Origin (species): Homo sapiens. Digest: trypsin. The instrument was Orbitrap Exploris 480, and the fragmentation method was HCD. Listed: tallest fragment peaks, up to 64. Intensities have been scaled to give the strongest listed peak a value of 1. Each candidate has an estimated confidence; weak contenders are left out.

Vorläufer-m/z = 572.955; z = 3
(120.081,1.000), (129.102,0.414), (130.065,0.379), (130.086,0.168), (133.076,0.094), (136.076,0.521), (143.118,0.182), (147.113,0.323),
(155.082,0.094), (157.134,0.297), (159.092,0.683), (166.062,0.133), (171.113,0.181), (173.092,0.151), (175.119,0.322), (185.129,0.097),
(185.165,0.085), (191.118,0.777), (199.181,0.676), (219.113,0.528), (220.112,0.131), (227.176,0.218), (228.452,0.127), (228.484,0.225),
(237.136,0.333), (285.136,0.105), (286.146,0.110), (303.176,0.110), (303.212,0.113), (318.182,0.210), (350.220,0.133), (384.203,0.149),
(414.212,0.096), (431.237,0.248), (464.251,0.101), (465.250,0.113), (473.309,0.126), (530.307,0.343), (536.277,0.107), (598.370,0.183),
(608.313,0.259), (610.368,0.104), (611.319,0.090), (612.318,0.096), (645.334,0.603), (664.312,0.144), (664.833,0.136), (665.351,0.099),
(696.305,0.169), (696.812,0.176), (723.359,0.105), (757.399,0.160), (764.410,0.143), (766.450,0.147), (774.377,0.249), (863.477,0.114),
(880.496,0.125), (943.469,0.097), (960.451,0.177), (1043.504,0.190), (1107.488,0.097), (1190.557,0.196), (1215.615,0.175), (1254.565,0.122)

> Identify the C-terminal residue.
R (arginine).

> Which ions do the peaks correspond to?
175.12: y(1) +R
303.18: y(2) +Q
431.24: y(3) +Q
530.31: y(4) +V
645.33: y(5) +D
774.38: y(6) +E
960.45: y(7) +W
1107.49: y(8) +M(ox)
1254.57: y(9) +F
696.31: y(10)^2+ +H
227.18: b(2) +II
610.37: b(5) +VHF
757.40: b(6) +M(ox)
943.47: b(7) +W
286.15: y(2)-17
414.21: y(3)-17
1190.56: y(9)-64
664.31: y(10)-64^2+
199.18: a(2)
350.22: IVH internal
384.20: VHF internal
120.08: Imm-F
159.09: Imm-W
696.81: y(10)^2+ isotope

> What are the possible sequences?
IIVHFM(ox)WEDVQQR, 99%

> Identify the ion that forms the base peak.
At m/z 120.081 the ion is Imm-F, which denotes the immonium ion of phenylalanine.

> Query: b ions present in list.
b2, b5, b6 and b7.